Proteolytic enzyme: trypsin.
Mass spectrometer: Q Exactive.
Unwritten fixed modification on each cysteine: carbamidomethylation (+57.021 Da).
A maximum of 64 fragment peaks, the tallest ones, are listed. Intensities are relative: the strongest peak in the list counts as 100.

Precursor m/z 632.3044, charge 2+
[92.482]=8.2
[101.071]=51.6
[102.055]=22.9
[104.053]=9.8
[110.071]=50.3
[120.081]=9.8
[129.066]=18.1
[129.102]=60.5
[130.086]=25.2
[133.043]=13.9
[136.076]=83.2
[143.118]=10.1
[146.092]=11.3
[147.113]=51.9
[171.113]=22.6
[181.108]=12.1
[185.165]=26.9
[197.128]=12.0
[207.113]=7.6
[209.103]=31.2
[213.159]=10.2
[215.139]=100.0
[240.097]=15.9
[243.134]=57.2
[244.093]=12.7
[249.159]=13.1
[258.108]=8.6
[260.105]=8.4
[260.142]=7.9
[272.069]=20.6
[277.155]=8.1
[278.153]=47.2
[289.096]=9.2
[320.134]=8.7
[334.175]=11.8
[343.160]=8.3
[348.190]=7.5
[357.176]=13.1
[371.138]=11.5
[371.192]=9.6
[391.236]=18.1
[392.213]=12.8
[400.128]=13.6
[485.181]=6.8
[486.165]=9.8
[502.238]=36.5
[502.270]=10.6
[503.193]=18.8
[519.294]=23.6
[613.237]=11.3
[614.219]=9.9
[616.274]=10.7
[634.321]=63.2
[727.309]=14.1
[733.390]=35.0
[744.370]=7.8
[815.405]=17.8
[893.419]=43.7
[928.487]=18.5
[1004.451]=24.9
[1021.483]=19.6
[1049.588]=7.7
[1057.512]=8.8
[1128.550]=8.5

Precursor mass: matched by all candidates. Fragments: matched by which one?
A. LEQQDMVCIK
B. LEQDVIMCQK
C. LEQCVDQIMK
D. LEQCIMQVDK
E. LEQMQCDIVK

It is C, LEQCVDQIMK. b and y ions matched: 6 for A, 5 for B, 10 for C, 6 for D and 7 for E.

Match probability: 99%
Peaks accounted for:
  147.113 y1 +K
  278.153 y2 +M
  391.236 y3 +I
  519.294 y4 +Q
  634.321 y5 +D
  733.390 y6 +V
  893.419 y7 +C
  1021.483 y8 +Q
  243.134 b2 +LE
  371.192 b3 +Q
  129.102 y1-H2O
  130.086 y1-NH3
  260.142 y2-H2O
  502.270 y4-NH3
  1004.451 y8-NH3
  502.238 y8-H2O^2
  727.309 b6-H2O
  215.139 a2
  240.097 internal EQ-H2O
  244.093 internal DQ
  258.108 internal EQ
  260.105 internal CV
  289.096 internal QC
  343.160 internal VDQ
  357.176 internal DQI
  503.193 internal QCVD
  101.071 imm. Q
  102.055 imm. E
  104.053 imm. M
  133.043 imm. C(cam)